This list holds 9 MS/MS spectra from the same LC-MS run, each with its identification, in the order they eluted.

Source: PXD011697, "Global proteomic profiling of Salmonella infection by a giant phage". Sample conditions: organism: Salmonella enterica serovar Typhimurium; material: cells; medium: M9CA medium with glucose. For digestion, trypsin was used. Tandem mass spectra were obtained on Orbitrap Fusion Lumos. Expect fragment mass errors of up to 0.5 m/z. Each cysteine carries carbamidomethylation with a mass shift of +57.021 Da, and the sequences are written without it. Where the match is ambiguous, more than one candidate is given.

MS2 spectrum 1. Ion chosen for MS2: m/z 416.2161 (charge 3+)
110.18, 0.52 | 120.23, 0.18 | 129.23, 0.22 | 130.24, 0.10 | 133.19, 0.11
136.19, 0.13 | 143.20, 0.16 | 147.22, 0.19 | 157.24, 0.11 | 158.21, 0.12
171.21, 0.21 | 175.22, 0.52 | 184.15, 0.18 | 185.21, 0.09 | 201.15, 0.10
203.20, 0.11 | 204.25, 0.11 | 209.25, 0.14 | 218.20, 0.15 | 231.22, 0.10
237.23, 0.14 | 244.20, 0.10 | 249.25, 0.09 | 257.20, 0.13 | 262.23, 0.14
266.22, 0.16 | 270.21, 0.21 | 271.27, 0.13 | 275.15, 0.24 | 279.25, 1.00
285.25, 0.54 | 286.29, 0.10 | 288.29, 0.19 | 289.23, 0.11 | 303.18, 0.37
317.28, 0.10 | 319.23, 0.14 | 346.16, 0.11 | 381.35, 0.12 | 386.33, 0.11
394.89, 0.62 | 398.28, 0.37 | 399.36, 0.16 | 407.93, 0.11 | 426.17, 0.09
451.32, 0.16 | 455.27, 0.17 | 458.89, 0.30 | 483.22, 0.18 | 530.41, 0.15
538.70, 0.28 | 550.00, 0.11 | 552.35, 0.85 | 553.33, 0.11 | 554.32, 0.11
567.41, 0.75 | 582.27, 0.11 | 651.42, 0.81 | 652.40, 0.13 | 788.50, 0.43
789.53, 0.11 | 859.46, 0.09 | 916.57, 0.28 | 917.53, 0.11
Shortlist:
  LGCGAHVTYLR | confident
Identified fragments:
175.22: y(1)
288.29: y(2)
451.32: y(3)
552.35: y(4)
651.42: y(5)
788.50: y(6)
394.89: y(6)^2+
859.46: y(7)
916.57: y(8)
458.89: y(8)^2+
567.41: y(10)^2+
171.21: b(2)
270.21: y(2)-H2O
143.20: a(2)
303.18: a(3)
110.18: immonium H
136.19: immonium Y
553.33: y(4) isotope
652.40: y(5) isotope
789.53: y(6) isotope
917.53: y(8) isotope

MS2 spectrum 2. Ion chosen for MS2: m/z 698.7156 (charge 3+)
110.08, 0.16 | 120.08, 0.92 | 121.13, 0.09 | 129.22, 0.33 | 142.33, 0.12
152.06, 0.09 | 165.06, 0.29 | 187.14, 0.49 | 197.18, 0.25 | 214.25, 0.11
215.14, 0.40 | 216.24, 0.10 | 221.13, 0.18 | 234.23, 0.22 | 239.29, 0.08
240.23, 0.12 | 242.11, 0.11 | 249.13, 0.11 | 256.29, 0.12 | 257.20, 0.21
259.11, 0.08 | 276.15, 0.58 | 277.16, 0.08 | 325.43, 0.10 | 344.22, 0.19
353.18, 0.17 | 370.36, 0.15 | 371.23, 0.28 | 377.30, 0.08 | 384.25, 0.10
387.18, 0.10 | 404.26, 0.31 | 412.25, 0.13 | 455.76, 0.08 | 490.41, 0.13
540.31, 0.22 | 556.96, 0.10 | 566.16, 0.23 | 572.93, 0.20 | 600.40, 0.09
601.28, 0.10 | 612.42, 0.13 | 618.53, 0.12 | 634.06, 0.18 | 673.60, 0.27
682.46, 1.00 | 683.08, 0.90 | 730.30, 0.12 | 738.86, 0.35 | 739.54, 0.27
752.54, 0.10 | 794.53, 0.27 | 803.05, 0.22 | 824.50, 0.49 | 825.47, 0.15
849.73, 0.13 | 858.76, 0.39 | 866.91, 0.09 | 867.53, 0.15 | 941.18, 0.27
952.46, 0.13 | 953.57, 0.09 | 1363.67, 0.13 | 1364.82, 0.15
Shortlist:
  LTFQQLPGTGVKPDQLHSK | confident
Identified fragments:
234.23: y(2)
371.23: y(3)
612.42: y(5)
824.50: y(7)
952.46: y(8)
370.36: y(10)^3+
404.26: y(11)^3+
634.06: y(12)^2+
1363.67: y(13)
682.46: y(13)^2+
738.86: y(14)^2+
803.05: y(15)^2+
866.91: y(16)^2+
215.14: b(2)
490.41: b(4)
618.53: b(5)
129.22: y(1)-H2O
353.18: y(3)-H2O
673.60: y(13)-H2O^2+
197.18: b(2)-H2O
344.22: b(3)-H2O
600.40: b(5)-H2O
601.28: b(5)-NH3
187.14: a(2)
110.08: immonium H
120.08: immonium F
825.47: y(7) isotope
953.57: y(8) isotope

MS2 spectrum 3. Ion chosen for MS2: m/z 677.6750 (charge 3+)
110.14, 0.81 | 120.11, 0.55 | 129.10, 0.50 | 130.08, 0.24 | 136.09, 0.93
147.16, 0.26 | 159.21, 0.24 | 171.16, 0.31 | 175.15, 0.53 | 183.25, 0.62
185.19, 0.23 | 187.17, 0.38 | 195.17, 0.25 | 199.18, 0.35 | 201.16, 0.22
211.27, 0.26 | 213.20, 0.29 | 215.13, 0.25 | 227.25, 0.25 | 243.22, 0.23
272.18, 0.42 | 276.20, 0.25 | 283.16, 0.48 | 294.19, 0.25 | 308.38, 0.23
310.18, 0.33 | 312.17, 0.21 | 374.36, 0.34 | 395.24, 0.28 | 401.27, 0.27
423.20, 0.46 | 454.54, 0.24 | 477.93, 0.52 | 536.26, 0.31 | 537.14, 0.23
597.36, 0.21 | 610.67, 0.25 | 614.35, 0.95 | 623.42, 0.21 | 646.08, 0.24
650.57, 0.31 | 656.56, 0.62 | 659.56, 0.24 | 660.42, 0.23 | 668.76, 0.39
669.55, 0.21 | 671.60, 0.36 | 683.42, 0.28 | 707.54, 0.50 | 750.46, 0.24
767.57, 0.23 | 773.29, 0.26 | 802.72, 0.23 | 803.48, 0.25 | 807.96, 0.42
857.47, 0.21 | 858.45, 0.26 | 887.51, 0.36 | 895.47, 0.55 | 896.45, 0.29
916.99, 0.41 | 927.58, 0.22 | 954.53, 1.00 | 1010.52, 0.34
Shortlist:
  HGDIIM(+15.99)KPLDGMGGASIFR | confident
Identified fragments:
175.15: y(1)
650.57: y(6)
707.54: y(7)
895.47: y(9)
1010.52: y(10)
195.17: b(2)
310.18: b(3)
423.20: b(4)
536.26: b(5)
683.42: b(6)
597.36: b(11)^2+
395.24: a(4)
110.14: immonium H
120.11: immonium F
896.45: y(9) isotope

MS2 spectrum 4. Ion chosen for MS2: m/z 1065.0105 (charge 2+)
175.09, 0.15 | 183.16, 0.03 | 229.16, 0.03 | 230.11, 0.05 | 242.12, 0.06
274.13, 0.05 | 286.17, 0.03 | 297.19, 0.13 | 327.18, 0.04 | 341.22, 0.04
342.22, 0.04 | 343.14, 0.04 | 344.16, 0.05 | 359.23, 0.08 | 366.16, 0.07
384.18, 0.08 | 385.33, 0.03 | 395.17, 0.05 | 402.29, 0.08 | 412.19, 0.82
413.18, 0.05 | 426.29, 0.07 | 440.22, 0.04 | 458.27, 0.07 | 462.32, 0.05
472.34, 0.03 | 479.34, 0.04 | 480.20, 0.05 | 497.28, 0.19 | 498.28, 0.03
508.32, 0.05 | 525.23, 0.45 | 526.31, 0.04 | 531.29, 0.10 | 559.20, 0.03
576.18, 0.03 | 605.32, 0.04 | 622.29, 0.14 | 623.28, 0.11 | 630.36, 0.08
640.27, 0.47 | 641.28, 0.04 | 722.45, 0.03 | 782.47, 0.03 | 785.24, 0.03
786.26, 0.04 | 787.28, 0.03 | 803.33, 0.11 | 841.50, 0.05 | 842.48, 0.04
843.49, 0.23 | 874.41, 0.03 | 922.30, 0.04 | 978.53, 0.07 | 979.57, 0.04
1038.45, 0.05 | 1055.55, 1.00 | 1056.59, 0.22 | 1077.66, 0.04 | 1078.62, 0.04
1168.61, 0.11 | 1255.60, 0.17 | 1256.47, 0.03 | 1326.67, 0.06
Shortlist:
  (-17.03)-QANDLDYASLPDNVVEQVR | confident
Identified fragments:
175.09: y(1)
274.13: y(2)
402.29: y(3)
531.29: y(4)
630.36: y(5)
843.49: y(7)
1055.55: y(9)
1168.61: y(10)
1255.60: y(11)
1326.67: y(12)
183.16: b(2)
297.19: b(3)
412.19: b(4)
525.23: b(5)
640.27: b(6)
803.33: b(7)
874.41: b(8)
1038.45: y(9)-NH3
395.17: b(4)-NH3
508.32: b(5)-NH3
622.29: b(6)-H2O
785.24: b(7)-H2O
786.26: b(7)-NH3
497.28: a(5)
413.18: b(4) isotope
526.31: b(5) isotope
641.28: b(6) isotope
1056.59: y(9) isotope
1256.47: y(11) isotope

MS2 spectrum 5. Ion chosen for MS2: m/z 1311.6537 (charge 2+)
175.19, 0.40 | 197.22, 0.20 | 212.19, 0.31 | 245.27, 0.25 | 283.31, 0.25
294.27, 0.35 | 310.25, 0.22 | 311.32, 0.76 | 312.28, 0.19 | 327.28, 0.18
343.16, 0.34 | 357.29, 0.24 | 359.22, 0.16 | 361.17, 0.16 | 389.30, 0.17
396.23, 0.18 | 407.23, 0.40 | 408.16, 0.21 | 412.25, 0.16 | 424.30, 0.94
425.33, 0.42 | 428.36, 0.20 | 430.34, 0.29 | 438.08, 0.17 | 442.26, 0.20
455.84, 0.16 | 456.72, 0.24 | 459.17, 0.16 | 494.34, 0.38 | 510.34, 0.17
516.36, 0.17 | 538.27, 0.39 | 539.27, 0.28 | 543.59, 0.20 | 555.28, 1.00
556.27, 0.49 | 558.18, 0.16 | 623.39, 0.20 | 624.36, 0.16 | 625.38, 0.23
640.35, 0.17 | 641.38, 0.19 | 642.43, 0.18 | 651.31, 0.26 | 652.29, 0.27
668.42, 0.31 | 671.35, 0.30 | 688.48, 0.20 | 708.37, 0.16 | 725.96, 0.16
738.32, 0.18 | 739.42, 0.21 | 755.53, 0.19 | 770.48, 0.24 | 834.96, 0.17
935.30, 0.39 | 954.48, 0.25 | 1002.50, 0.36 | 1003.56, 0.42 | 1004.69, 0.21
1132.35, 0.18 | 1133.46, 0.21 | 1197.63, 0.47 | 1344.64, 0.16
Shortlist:
  NPVLMLSPGPGVPSEAGCMPELLTR | probable
Identified fragments:
175.19: y(1)
389.30: y(3)
212.19: b(2)
311.32: b(3)
424.30: b(4)
555.28: b(5)
668.42: b(6)
755.53: b(7)
1002.50: y(8)-NH3
294.27: b(3)-NH3
407.23: b(4)-NH3
538.27: b(5)-NH3
651.31: b(6)-NH3
283.31: a(3)
396.23: a(4)
640.35: a(6)
556.27: b(5) isotope

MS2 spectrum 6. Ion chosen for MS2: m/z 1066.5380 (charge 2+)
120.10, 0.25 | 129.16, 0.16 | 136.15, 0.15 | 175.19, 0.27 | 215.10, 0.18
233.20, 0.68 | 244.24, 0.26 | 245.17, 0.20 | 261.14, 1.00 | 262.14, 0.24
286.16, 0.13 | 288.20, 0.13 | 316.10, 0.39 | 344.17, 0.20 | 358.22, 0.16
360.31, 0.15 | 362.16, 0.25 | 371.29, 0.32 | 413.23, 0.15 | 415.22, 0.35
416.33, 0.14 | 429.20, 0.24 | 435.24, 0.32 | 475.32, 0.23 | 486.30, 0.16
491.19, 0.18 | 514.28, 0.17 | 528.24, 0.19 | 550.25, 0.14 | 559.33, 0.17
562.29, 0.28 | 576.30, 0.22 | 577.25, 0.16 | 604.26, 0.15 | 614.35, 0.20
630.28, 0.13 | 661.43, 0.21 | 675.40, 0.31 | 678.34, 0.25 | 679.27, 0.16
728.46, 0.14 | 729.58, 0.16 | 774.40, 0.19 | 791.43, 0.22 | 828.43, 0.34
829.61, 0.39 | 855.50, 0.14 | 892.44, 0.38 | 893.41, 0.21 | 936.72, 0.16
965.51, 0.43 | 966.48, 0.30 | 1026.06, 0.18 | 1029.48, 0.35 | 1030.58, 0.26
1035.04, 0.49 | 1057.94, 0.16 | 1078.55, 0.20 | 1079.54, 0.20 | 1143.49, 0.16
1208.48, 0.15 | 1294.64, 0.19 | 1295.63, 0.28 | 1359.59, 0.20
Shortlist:
  IFVDEAVSELHTIQDM(+15.99)LR | confident
Identified fragments:
175.19: y(1)
288.20: y(2)
435.24: y(3)
550.25: y(4)
678.34: y(5)
791.43: y(6)
892.44: y(7)
1029.48: y(8)
729.58: y(12)^2+
829.61: y(14)^2+
936.72: y(16)^2+
261.14: b(2)
360.31: b(3)
475.32: b(4)
604.26: b(5)
675.40: b(6)
774.40: b(7)
233.20: a(2)
576.30: a(5)
120.10: immonium F
893.41: y(7) isotope
1030.58: y(8) isotope

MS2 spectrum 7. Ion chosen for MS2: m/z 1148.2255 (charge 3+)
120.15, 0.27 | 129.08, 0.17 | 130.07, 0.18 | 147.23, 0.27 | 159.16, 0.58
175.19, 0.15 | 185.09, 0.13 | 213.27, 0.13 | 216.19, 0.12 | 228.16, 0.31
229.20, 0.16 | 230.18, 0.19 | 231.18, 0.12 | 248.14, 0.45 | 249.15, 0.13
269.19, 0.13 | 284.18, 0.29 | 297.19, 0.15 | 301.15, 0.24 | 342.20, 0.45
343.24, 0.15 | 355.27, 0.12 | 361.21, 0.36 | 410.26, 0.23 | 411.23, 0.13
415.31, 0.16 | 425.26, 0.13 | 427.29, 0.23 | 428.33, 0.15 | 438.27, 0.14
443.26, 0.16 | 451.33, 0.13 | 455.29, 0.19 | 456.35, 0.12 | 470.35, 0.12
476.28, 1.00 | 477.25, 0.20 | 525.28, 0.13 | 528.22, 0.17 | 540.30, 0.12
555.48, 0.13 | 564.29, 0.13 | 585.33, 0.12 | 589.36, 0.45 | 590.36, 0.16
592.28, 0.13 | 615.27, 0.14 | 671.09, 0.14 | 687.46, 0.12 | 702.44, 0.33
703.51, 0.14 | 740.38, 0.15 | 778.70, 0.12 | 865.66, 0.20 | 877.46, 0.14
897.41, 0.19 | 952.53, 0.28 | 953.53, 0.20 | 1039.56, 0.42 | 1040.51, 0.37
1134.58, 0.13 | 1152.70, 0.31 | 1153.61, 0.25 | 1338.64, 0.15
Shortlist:
  GGLNLSNEELANTFTEWNNGELSSYLIDITK | probable
Identified fragments:
147.23: y(1)
248.14: y(2)
361.21: y(3)
476.28: y(4)
589.36: y(5)
702.44: y(6)
952.53: y(8)
1039.56: y(9)
1152.70: y(10)
1338.64: y(12)
228.16: b(3)
342.20: b(4)
455.29: b(5)
129.08: y(1)-H2O
130.07: y(1)-NH3
230.18: y(2)-H2O
438.27: b(5)-NH3
525.28: b(6)-NH3
897.41: b(9)-NH3
427.29: a(5)
120.15: immonium F
159.16: immonium W
477.25: y(4) isotope
590.36: y(5) isotope
703.51: y(6) isotope
953.53: y(8) isotope
1153.61: y(10) isotope

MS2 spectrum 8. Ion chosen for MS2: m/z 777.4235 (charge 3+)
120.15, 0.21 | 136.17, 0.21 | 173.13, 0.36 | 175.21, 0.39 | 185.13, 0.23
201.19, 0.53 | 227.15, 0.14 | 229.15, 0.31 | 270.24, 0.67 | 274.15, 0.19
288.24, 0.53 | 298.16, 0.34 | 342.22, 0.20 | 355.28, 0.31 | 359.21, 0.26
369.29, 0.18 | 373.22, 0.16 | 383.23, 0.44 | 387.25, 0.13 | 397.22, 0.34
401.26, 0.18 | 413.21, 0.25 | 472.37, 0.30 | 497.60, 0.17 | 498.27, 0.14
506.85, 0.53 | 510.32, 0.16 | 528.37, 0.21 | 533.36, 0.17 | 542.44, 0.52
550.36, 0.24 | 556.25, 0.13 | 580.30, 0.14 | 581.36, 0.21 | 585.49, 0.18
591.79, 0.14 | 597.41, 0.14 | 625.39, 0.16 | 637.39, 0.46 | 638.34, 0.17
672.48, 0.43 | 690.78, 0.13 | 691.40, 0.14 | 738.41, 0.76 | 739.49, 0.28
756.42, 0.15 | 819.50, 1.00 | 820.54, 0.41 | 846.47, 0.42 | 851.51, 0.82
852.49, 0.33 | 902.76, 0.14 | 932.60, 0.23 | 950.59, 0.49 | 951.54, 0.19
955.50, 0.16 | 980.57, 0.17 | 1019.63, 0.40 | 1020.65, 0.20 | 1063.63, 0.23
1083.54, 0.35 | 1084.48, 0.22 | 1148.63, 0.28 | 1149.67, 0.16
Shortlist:
  SM(+15.99)TGHLLGAAGAVESIFSILALR | confident
Identified fragments:
175.21: y(1)
288.24: y(2)
359.21: y(3)
472.37: y(4)
585.49: y(5)
672.48: y(6)
819.50: y(7)
932.60: y(8)
1019.63: y(9)
510.32: y(9)^2+
1148.63: y(10)
955.50: b(10)
506.85: b(11)^2+
1083.54: b(12)
542.44: b(12)^2+
591.79: b(13)^2+
270.24: y(2)-H2O
342.22: y(3)-NH3
625.39: b(6)-H2O
738.41: b(7)-H2O
533.36: b(12)-H2O^2+
756.42: b(7) or b(16)^2+
120.15: immonium F
739.49: b(7)-H2O isotope
820.54: y(7) isotope
1020.65: y(9) isotope
1084.48: b(12) isotope
1149.67: y(10) isotope

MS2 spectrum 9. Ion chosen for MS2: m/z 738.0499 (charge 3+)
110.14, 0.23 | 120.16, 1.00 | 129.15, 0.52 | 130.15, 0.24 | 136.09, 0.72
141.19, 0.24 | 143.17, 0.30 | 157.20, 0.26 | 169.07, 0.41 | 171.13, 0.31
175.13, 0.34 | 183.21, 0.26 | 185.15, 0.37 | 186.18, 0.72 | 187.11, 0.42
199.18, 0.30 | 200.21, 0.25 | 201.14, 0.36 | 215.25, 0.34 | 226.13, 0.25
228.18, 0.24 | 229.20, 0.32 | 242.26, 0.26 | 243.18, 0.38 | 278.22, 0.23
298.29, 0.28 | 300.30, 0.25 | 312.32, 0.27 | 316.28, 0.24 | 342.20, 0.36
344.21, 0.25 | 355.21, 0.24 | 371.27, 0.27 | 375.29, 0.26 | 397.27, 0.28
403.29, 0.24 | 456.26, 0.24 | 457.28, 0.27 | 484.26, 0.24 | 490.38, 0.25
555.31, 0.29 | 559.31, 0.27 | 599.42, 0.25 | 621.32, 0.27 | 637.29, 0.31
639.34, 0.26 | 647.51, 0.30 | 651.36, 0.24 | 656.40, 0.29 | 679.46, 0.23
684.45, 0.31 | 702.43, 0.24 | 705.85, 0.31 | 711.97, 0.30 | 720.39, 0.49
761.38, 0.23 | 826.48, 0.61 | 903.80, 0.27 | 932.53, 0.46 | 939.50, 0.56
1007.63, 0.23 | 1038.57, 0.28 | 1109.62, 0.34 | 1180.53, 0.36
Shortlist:
  ANYGGLDVEIAAVIGNHETLR | confident
Identified fragments:
175.13: y(1)
826.48: y(7)
939.50: y(8)
1038.57: y(9)
1109.62: y(10)
555.31: y(10)^2+
1180.53: y(11)
647.51: y(12)^2+
711.97: y(13)^2+
761.38: y(14)^2+
932.53: y(18)^2+
186.18: b(2)
637.29: b(13)^2+
157.20: y(1)-H2O
371.27: y(3)-H2O
169.07: b(2)-NH3
559.31: b(6)-NH3
110.14: immonium H
136.09: immonium Y